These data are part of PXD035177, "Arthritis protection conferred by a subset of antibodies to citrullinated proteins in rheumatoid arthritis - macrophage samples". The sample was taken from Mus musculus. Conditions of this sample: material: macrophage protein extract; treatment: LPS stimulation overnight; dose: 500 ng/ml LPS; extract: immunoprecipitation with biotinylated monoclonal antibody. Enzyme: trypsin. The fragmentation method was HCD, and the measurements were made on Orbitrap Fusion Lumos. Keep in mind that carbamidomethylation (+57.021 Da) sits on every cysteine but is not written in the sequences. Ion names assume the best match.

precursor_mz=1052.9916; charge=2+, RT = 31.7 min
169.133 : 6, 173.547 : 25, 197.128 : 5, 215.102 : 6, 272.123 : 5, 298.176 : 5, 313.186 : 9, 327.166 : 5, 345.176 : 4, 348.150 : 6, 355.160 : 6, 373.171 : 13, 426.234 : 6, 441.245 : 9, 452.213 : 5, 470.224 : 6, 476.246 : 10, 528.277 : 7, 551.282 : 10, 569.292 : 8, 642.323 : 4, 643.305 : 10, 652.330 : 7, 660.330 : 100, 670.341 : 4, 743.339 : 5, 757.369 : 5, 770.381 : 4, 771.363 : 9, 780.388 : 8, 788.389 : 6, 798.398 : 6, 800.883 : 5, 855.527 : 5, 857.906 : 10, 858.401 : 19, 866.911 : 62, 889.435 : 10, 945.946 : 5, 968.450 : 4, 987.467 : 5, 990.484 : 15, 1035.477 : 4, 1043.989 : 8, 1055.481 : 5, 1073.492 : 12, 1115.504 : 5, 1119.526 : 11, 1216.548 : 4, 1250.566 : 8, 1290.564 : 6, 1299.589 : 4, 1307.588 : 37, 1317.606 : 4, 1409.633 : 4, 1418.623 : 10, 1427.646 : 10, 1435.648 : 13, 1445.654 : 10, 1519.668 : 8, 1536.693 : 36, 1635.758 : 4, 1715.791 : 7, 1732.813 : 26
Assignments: y3 = 348.150, y4 = 476.246, y6 = 660.330, y7 = 788.389, y8 = 889.435, y9 = 990.484, y10 = 1119.526, y11 = 1250.566, y12 = 1307.588, y13 = 1435.648, y14 = 1536.693, y15 = 1635.758, y16 = 1732.813, y16 2+ = 866.911, y18 2+ = 945.946, b2 = 215.102, b3 = 272.123, b4 = 373.171, b5 = 470.224, b6 = 569.292, b7 = 670.341, b8 = 798.398, b11 = 1115.504, b12 = 1216.548, b13 = 1317.606, b14 = 1445.654, y6-H2O = 642.323, y6-NH3 = 643.305, y7-H2O = 770.381, y7-NH3 = 771.363, y12-NH3 = 1290.564, y13-NH3 = 1418.623, y14-NH3 = 1519.668, y16-NH3 = 1715.791, y16-H2O 2+ = 857.906, y16-NH3 2+ = 858.401, b4-H2O = 355.160, b5-H2O = 452.213, b6-H2O = 551.282, b7-H2O = 652.330, b8-H2O = 780.388, b10-H2O = 968.450, b13-H2O = 1299.589, b14-H2O = 1427.646, a4 = 345.176, p-H2O 2+ = 1043.989, internal PV-CO = 169.133, internal PV = 197.128, internal TPV = 298.176, internal PSK = 313.186, internal TQP = 327.166, internal PVTQ = 426.234, internal QPSK = 441.245, internal PSKQS = 528.277
Matches:
1. VDGTPVTQGMETTQPSKQSN (99%)
PTMs: none | Chemical formula: C85H141N25O35S | Precursor mass error: -2.7 ppm | Explained intensity: 89% | Backbone bonds with an ion: 15 of 19 | Precursor neutral mass: 2103.969 Da | Cleavage: one end was not made by the enzyme | Order taken from the database: V1-D2, P15-S16, Q18-N20